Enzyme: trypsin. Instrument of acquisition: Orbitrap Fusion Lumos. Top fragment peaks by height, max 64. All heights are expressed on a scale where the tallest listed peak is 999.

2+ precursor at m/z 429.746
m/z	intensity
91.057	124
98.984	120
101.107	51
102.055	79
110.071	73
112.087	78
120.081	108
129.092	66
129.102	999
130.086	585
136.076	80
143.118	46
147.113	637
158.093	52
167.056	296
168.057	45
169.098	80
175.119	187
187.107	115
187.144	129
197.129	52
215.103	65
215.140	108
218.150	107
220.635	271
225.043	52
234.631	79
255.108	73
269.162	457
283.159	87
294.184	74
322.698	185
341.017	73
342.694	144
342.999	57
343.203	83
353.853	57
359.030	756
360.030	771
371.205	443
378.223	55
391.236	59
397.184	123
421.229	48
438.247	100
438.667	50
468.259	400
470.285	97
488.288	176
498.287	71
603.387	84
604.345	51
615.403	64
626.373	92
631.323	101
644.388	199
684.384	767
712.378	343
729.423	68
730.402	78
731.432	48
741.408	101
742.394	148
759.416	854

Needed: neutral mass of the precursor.
Multiplying (m/z − 1.00728) by 2 gives a neutral mass of 857.477 Da.

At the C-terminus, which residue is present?
K (lysine).

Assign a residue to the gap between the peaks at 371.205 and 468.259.
For a gap of 97.054, the match is proline (P), with residue mass 97.053.

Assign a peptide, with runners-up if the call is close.
VN(deam)RPPFK, probability 99%

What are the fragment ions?
y1 147.113
y2 294.184
y3 391.236
y4 488.288
y5 644.388
y5^2 322.698
y6 759.416
b2 215.103
b3 371.205
b4 468.259
b4^2 234.631
b5^2 283.159
b6 712.378
y1-18 129.102
y1-17 130.086
y6-17 742.394
a2 187.107
a6 684.384
precursor-17^2 421.229
internal-RPPF 498.287
immonium K 101.107
immonium R-17 112.087
immonium F 120.081

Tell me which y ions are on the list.
y1, y2, y3, y4, y5 and y6.

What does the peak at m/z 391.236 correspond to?
m/z 391.236 corresponds to y3, i.e. the last 3 residues (PFK), charge 1+.

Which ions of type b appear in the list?
b2, b3, b4, b5 and b6.